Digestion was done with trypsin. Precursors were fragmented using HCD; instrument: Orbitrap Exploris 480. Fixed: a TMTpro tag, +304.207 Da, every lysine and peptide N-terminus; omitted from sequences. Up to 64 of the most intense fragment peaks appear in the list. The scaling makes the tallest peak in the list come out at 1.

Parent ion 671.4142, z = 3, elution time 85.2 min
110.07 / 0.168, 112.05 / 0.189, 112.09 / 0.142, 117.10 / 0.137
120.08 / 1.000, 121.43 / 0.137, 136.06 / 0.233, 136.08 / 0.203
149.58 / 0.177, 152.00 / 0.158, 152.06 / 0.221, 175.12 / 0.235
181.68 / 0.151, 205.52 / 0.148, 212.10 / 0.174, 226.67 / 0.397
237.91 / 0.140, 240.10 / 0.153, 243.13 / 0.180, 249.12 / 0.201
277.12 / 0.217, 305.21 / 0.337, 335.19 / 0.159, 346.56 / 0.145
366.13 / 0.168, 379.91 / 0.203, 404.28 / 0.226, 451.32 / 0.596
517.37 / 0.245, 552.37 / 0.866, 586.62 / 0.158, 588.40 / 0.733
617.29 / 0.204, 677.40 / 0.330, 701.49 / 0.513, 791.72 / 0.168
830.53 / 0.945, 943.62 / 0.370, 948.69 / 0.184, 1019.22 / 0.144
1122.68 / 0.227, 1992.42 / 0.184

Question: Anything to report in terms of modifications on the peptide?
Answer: No, none to report.

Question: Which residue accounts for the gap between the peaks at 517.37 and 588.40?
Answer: The distance between the peaks is 71.03, which fits the residue mass of alanine (A), 71.04.

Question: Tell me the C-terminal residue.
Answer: Lysine, K.

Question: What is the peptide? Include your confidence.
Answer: VLALELFEQITK
Estimated probability: 0.99
Could also be: none found

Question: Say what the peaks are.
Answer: imm F (120.08) | int. LE (243.13) | int. FE-CO (249.12) | int. FE (277.12) | intact tag (305.21) | b1 (404.28) | y1 (451.32) | b2 (517.37) | y2 (552.37) | b3 (588.40) | b4 (701.49) | b5 (830.53) | b6 (943.62)

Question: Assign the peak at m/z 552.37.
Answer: For m/z 552.37, the assignment is y2: the last 2 residues (TK), charge 1+.

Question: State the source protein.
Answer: Interferon-induced, double-stranded RNA-activated protein kinase (EIF2AK2, P19525), residues 389 to 400.